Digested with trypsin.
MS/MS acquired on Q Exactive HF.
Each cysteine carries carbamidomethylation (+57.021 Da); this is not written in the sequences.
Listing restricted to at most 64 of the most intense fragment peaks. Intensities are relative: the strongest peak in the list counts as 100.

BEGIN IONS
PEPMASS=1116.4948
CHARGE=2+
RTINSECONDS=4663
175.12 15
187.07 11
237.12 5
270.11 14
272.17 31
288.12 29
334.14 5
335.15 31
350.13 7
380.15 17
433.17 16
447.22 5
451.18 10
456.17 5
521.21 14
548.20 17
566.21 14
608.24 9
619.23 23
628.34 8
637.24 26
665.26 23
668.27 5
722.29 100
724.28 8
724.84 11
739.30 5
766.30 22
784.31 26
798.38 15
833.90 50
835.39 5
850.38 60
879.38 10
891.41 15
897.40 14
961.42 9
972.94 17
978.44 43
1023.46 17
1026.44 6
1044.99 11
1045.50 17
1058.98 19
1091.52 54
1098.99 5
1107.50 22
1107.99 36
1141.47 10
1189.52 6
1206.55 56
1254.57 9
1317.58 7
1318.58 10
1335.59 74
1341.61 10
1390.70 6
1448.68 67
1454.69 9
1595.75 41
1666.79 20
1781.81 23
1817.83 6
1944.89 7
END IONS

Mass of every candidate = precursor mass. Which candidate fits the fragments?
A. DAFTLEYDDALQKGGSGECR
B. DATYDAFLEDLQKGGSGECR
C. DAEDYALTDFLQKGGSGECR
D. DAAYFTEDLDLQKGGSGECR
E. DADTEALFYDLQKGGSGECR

Answer: B, DATYDAFLEDLQKGGSGECR.

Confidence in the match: 99%
Labelled peaks: 175.12: y1, 187.07: b2, 270.11: b3-H2O, 288.12: b3, 334.14: int. DAF, 335.15: y2, 350.13: int. YDA, 380.15: int. TYD, 433.17: b4-H2O, 447.22: int. DAFL, 451.18: b4, 521.21: y4, 548.20: b5-H2O, 566.21: b5, 608.24: y5, 619.23: b6-H2O, 637.24: b6, 665.26: y6, 722.29: y7, 724.84: y13²⁺, 766.30: b7-H2O, 784.31: b7, 798.38: y14²⁺, 833.90: y15²⁺, 850.38: y8, 879.38: b8-H2O, 891.41: y16²⁺, 897.40: b8, 961.42: y9-NH3, 972.94: y17²⁺, 978.44: y9, 1023.46: y18²⁺, 1026.44: b9, 1058.98: y19²⁺, 1091.52: y10, 1107.50: precursor-H2O²⁺, 1107.99: precursor-NH3²⁺, 1141.47: b10, 1189.52: y11-NH3, 1206.55: y11, 1317.58: y12-H2O, 1318.58: y12-H2O+i, 1335.59: y12, 1448.68: y13, 1595.75: y14, 1666.79: y15, 1781.81: y16, 1944.89: y17